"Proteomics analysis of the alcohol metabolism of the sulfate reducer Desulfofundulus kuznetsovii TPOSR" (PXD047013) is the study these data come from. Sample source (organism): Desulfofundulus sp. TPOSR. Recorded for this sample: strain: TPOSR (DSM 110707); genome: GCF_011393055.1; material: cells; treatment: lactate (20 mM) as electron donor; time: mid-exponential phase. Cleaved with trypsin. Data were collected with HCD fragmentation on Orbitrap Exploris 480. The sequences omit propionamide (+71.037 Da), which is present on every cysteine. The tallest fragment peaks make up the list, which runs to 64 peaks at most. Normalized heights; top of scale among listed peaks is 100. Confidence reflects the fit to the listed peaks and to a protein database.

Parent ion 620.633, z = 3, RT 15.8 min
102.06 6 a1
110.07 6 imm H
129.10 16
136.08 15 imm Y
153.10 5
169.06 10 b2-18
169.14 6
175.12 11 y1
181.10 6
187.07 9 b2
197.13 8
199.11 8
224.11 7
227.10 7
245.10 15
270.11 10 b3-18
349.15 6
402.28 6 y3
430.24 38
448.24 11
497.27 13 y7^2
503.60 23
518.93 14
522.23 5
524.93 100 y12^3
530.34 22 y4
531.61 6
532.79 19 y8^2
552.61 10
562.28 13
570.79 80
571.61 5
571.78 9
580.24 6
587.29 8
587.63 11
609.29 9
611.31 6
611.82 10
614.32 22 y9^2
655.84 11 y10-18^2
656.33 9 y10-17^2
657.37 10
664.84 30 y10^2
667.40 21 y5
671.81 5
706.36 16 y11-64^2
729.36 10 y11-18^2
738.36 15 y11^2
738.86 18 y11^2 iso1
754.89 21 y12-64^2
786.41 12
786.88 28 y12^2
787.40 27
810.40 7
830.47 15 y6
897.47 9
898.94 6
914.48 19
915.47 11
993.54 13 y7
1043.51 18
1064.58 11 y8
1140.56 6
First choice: EGTPM(ox)TYAYYHQVKR
Conf.: 99%
Molecular formula: C83H122N22O25S
Calculated monoisotopic mass: 1858.8672 Da
Cleavages seen: 12 of 14
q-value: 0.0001
Order taken from the database: E1-G2, V13-K14